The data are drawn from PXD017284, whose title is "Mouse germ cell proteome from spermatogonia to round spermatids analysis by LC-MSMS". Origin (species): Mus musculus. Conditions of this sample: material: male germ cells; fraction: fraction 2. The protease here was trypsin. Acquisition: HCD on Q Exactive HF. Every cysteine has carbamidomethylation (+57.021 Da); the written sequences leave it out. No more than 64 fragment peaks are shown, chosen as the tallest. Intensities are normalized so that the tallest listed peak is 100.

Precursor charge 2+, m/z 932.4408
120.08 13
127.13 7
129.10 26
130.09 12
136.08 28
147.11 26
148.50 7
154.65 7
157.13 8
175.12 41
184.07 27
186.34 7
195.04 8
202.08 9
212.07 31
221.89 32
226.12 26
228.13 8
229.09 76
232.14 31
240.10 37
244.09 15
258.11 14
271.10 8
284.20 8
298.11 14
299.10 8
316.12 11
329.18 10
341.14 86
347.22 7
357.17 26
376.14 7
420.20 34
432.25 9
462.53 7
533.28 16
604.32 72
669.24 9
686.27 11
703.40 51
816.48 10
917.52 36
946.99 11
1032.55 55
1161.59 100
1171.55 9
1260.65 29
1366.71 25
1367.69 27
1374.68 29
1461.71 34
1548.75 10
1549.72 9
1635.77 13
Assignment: NNSSSNVEDTIVALNMR
Match confidence: 0.99
Modifications: none; Chemical formula: C74H126N24O30S; Theoretical neutral mass: 1862.8792 Da; Mass error: -6.5 ppm; Matched intensity: 57%; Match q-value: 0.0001; Protein: Nuclear pore complex protein Nup98-Nup96 (Nup98, Q6PFD9); Organism: Mus musculus; Precursor neutral mass: 1862.867 Da; Stretches of unproven order: N15-M16
Fragment annotation: 175.12 y1 | 184.07 int(NS-H2O) | 202.08 int(NS) | 212.07 b2-NH3 | 228.13 int(LN) | 229.09 b2 | 284.20 int(IVA) | 298.11 b3-H2O | 299.10 b3-NH3 | 316.12 b3 | 376.14 int(NSSS) | 420.20 y3 | 533.28 y4 | 604.32 y5 | 686.27 b7-NH3 | 703.40 y6 | 816.48 y7 | 917.52 y8 | 1032.55 y9 | 1161.59 y10 | 1260.65 y11 | 1374.68 y12 | 1461.71 y13 | 1548.75 y14 | 1635.77 y15